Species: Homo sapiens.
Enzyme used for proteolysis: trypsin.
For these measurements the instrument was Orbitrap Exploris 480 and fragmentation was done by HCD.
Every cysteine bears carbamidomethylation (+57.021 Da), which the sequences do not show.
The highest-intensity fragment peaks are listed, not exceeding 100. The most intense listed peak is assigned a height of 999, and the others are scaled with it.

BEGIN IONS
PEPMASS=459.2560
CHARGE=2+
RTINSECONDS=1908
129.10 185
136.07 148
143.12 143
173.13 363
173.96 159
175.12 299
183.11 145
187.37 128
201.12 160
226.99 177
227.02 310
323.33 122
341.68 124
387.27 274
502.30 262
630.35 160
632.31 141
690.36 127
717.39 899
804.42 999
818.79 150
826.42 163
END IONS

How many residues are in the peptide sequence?
It has 8 residues.

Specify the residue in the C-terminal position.
Arginine, symbol R.

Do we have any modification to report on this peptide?
The answer is no.

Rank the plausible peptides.
- LSSQDVLR: 0.99

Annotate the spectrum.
{"y7": 804.42, "y6": 717.39, "a2": 173.13, "y1": 175.12, "y3": 387.27, "y4": 502.30, "b2": 201.12, "b2-H2O": 183.11}

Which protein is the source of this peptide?
Histone acetyltransferase KAT6A (KAT6A, Q92794), residues 1088 to 1095.

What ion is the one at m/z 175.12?
The peak at m/z 175.12 is y1: the last residue (R), charge 1+.